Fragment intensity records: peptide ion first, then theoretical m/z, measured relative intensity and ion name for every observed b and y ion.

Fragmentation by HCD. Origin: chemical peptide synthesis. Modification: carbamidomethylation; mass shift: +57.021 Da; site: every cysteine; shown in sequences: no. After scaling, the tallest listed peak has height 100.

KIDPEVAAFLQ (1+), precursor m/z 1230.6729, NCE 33
> 971.52: 100 [b(9)]
> 824.45: 97 [b(8)]
> 682.38: 90 [b(6)]
> 357.21: 84 [b(3)]
> 753.41: 83 [b(7)]
> 1084.60: 70 [b(10)]
> 874.47: 46 [y(8)]
> 260.16: 22 [y(2)]
> 147.08: 16 [y(1)]
> 549.30: 8 [y(5)]
> 407.23: 6 [y(3)]
> 454.27: 6 [b(4)]
> 478.27: 6 [y(4)]
> 242.19: 4 [b(2)]
> 648.37: 4 [y(6)]

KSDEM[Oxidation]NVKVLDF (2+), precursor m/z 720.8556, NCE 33
> 820.35: 100 [b(7)]
> 524.26: 82 [b(9)++]
> 281.11: 61 [y(2)]
> 638.32: 46 [b(11)++]
> 948.45: 43 [b(8)]
> 166.09: 39 [y(1)]
> 580.80: 36 [b(10)++]
> 621.36: 28 [y(5)]
> 1047.51: 19 [b(9)]
> 331.16: 18 [b(3)]
> 394.20: 13 [y(3)]
> 216.13: 10 [b(2)]
> 361.14: 9 [b(6)++]
> 460.20: 9 [b(4)]
> 474.73: 9 [b(8)++]
> 607.24: 7 [b(5)]
> 1160.60: 6 [b(10)]
> 1312.61: 6 [y(11)]
> 493.27: 4 [y(4)]
> 834.47: 4 [y(7)]
> 981.51: 3 [y(8)]

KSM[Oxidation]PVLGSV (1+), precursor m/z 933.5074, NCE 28
> 571.34: 100 [y(6)]
> 672.37: 71 [b(6)]
> 559.29: 45 [b(5)]
> 363.17: 32 [b(3)]
> 729.40: 24 [b(7)]
> 816.43: 23 [b(8)]
> 718.38: 16 [y(7)]
> 375.22: 8 [y(4)]
> 805.41: 6 [y(8)]

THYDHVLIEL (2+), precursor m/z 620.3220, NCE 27
> 433.71: 100 [b(7)++]
> 554.77: 95 [b(9)++]
> 490.25: 75 [b(8)++]
> 866.42: 62 [b(7)]
> 753.33: 49 [b(6)]
> 979.50: 44 [b(8)]
> 132.10: 36 [y(1)]
> 377.17: 35 [b(6)++]
> 239.11: 22 [b(2)]
> 654.26: 19 [b(5)]
> 1001.53: 15 [y(8)]
> 261.14: 12 [y(2)]

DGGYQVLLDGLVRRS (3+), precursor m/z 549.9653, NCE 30
> 628.38: 100 [y(11)++]
> 564.35: 93 [y(10)++]
> 514.81: 65 [y(9)++]
> 344.22: 34 [y(6)++]
> 738.42: 24 [y(13)++]
> 230.08: 21 [b(3)]
> 709.91: 21 [y(12)++]
> 458.27: 18 [y(8)++]
> 173.06: 16 [b(2)]
> 771.92: 8 [b(14)++]
> 393.14: 7 [b(4)]
> 687.43: 7 [y(6)]
> 401.73: 6 [y(7)++]
> 521.20: 4 [b(5)]
> 766.93: 4 [y(14)++]
> 620.27: 2 [b(6)]

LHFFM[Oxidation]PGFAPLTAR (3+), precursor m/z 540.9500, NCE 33
> 557.34: 100 [y(5)]
> 692.32: 43 [b(5)]
> 628.38: 34 [y(6)]
> 279.17: 30 [y(5)++]
> 775.45: 25 [y(7)]
> 423.70: 24 [b(7)++]
> 346.66: 20 [b(5)++]
> 846.40: 18 [b(7)]
> 545.29: 16 [b(4)]
> 175.12: 15 [y(1)]
> 460.29: 15 [y(4)]
> 347.20: 12 [y(3)]
> 251.15: 10 [b(2)]
> 398.22: 10 [b(3)]
> 929.52: 10 [y(9)]
> 993.47: 7 [b(8)]
> 832.47: 6 [y(8)]
> 395.19: 5 [b(6)++]
> 497.24: 5 [b(8)++]
> 465.26: 4 [y(9)++]
> 754.38: 3 [y(13)++]
> 246.16: 2 [y(2)]
> 1064.50: 2 [b(9)]

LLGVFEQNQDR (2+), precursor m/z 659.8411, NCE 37
> 936.42: 100 [y(7)]
> 1092.51: 82 [y(9)]
> 284.20: 63 [b(3)]
> 227.18: 57 [b(2)]
> 175.12: 41 [y(1)]
> 789.35: 41 [y(6)]
> 660.31: 35 [y(5)]
> 532.25: 21 [y(4)]
> 1035.49: 11 [y(8)]
> 290.15: 10 [y(2)]
> 659.38: 10 [b(6)]
> 418.20: 7 [y(3)]
> 1205.59: 7 [y(10)]
> 383.27: 2 [b(4)]
> 468.71: 2 [y(7)++]